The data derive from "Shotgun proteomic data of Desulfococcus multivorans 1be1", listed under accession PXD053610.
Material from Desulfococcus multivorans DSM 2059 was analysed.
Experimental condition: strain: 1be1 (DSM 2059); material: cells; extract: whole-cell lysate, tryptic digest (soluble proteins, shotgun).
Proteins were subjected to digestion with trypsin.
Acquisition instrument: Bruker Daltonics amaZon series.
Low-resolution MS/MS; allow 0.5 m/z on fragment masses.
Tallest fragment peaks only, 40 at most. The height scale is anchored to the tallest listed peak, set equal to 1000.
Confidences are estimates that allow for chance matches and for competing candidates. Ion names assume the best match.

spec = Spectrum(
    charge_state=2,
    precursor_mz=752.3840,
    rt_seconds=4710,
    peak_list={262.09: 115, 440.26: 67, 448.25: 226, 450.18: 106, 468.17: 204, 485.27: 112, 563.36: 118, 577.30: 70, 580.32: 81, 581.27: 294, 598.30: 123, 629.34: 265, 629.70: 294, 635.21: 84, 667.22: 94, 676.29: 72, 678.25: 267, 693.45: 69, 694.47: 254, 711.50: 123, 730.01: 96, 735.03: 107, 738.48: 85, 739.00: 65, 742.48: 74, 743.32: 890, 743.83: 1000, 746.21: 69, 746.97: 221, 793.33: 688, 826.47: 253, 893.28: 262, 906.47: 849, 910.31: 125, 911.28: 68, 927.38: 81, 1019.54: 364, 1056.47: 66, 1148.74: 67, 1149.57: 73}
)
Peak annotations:
y2: 262.09
y4: 448.25
b5-17: 468.17
b5: 485.27
y5: 577.30
b6-18: 580.32
b6-17: 581.27
b6: 598.30
y6: 678.25
b7-18: 693.45
b7-17: 694.47
b7: 711.50
parent-18^2: 743.32
y7: 793.33
b8: 826.47
y8: 906.47
b9: 927.38
y9: 1019.54
b10: 1056.47
y10: 1148.74
Ranking:
* LGNAEIIDTESVSR [very strong, 99%]
Chemical formula: C62H106N18O25; Calculated mass: 1502.7577 Da; Mass error: -2.8 ppm; Bonds covered: 8 of 13; Protein: Transcription elongation factor GreA (greA, S7TX42); Position in protein: 69-82; Species: Desulfococcus multivorans; Neutral mass: 1502.753 Da; Order taken from the database: L1-A4, S11-V12, S13-R14